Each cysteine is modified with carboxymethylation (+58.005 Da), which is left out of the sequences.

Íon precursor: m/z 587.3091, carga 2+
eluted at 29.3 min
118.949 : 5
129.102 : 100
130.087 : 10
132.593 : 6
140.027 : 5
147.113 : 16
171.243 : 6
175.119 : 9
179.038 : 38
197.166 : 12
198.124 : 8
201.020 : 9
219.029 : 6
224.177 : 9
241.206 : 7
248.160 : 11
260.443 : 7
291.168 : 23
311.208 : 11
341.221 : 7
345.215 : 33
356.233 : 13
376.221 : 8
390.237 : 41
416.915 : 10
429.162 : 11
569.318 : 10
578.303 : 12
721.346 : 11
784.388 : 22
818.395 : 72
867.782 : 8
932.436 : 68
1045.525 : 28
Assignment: KINPSEDVGSK (0.99)
Theoretical neutral mass: 1172.6037 Da; Precursor error: -0.1 ppm; Share of listed intensity explained: 67%; Backbone bonds with an ion: 7 of 10; Protein match: Protein ELYS (AHCTF1, Q8WYP5); Location: 1979-1989; Taxon: Homo sapiens; Residues the ladder does not order: S5-D7, G9-S10
Identified fragments: 129.102 y1-H2O, 818.395 y8, 932.436 y9, 390.237 y4, 1045.525 y10, 291.168 y3, 784.388 b7, 147.113 y1, 356.233 b3, 578.303 prec-H2O²⁺, 429.162 PSED internal, 721.346 y7, 130.087 y1-NH3, 224.177 b2-H2O

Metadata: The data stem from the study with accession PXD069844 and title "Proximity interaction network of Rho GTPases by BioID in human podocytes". This one is from Homo sapiens. Doxycycline-induced BirA-Rho GTPase, 50 uM biotin 16 h, RIPA lysis, streptavidin pulldown, gel stacking band, trypsin digestion, nanoLC 3 h gradient, Orbitrap Fusion HCD, Mascot search. Sample details: material: immortalized podocytes, streptavidin pulldown; treatment: BioID bait Cdc42; genotype: wild type. Digestion enzyme: trypsin. MS instrument: Orbitrap Fusion.